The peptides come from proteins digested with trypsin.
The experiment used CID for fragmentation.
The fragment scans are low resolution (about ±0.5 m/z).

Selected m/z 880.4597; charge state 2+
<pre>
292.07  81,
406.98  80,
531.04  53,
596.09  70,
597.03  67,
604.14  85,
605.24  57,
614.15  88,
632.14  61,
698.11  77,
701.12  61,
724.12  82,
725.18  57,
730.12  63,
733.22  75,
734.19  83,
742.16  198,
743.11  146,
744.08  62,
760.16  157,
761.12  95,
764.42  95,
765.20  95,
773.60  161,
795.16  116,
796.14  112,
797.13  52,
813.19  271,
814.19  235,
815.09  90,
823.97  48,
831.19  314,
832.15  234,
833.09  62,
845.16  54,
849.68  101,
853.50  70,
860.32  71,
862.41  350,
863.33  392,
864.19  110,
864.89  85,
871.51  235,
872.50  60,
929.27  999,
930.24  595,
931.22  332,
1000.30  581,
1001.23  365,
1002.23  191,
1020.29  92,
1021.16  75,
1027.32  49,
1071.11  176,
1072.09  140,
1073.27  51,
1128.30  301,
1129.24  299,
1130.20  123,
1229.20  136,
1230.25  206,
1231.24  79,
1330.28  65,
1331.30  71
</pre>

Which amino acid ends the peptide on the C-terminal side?
Residue: lysine (K).

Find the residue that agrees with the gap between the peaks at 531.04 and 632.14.
The two peaks differ by 101.10; this matches threonine (T), residue mass 101.05.

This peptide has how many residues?
A total of 18 residues.

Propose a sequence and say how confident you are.
1. LTSQTTGAAPVEGETVAK	99%

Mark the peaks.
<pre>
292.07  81 [n/a],
406.98  80 [n/a],
531.04  53 [b5+],
596.09  70 [n/a],
597.03  67 [n/a],
604.14  85 [y6+],
605.24  57 [n/a],
614.15  88 [b6-H2O+],
632.14  61 [b6+],
698.11  77 [n/a],
701.12  61 [n/a],
724.12  82 [n/a],
725.18  57 [n/a],
730.12  63 [n/a],
733.22  75 [y7+],
734.19  83 [n/a],
742.16  198 [b8-H2O+],
743.11  146 [n/a],
744.08  62 [n/a],
760.16  157 [b8+],
761.12  95 [b8+ isotope],
764.42  95 [n/a],
765.20  95 [n/a],
773.60  161 [n/a],
795.16  116 [n/a],
796.14  112 [n/a],
797.13  52 [n/a],
813.19  271 [b9-H2O+],
814.19  235 [n/a],
815.09  90 [n/a],
823.97  48 [y17++],
831.19  314 [b9+],
832.15  234 [n/a],
833.09  62 [n/a],
845.16  54 [n/a],
849.68  101 [n/a],
853.50  70 [n/a],
860.32  71 [n/a],
862.41  350 [n/a],
863.33  392 [n/a],
864.19  110 [n/a],
864.89  85 [n/a],
871.51  235 [p-H2O++],
872.50  60 [n/a],
929.27  999 [y9+],
930.24  595 [y9+ isotope],
931.22  332 [n/a],
1000.30  581 [y10+],
1001.23  365 [y10+ isotope],
1002.23  191 [n/a],
1020.29  92 [n/a],
1021.16  75 [n/a],
1027.32  49 [b11+],
1071.11  176 [n/a],
1072.09  140 [n/a],
1073.27  51 [n/a],
1128.30  301 [y12+],
1129.24  299 [n/a],
1130.20  123 [n/a],
1229.20  136 [n/a],
1230.25  206 [n/a],
1231.24  79 [n/a],
1330.28  65 [n/a],
1331.30  71 [n/a]
</pre>

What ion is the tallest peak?
The peak at m/z 929.27 belongs to y9+, i.e. the last 9 residues (PVEGETVAK), charge 1+.

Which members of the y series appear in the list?
y6, y7, y9, y10, y12 and y17.

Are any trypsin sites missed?
No missed cleavages.

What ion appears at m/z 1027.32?
The signal at m/z 1027.32 is annotated b11+: the first 11 residues (LTSQTTGAAPV), charge 1+.